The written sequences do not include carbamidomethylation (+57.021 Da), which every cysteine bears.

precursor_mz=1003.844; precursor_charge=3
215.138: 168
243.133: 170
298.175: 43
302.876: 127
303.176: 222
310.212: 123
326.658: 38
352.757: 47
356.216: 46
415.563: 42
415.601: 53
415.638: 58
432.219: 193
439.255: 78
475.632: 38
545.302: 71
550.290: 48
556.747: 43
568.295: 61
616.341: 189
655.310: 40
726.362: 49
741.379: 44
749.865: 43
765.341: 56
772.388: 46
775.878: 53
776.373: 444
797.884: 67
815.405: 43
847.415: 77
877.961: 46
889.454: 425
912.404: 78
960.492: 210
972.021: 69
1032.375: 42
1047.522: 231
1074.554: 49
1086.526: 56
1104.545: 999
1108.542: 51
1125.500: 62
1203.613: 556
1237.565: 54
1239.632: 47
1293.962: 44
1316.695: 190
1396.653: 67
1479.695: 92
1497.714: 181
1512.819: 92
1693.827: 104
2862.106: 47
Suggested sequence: ELLTEFGYKGEETPVIVGSALCALEQR (prob. 99%)
Modifications: only the fixed ones; Monoisotopic mass: 3008.5165 Da; Protein match: Elongation factor Tu, mitochondrial (Tufm, Q8BFR5); Species: Mus musculus
Annotated peaks: a2 215.138, b2 243.133, int TPV 298.175, y2 303.176, int PVI 310.212, b3 356.216, y3 432.219, b4-H2O 439.255, y4 545.302, b5-H2O 568.295, y5 616.341, b7-H2O 772.388, y6 776.373, b14^2 797.884, b15^2 847.415, y7 889.454, y8 960.492, y9 1047.522, y10-H2O 1086.526, y10 1104.545, y11 1203.613, y12 1316.695, b12 1396.653, b13-H2O 1479.695, b13 1497.714, y14 1512.819, b15 1693.827

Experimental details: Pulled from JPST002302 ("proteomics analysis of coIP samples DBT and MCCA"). In terms of species, the sample is from Mus musculus. The sample: treatment: anti-MCCA antibody pull-down. For digestion, trypsin was used. Precursors were fragmented using HCD; instrument: Q Exactive.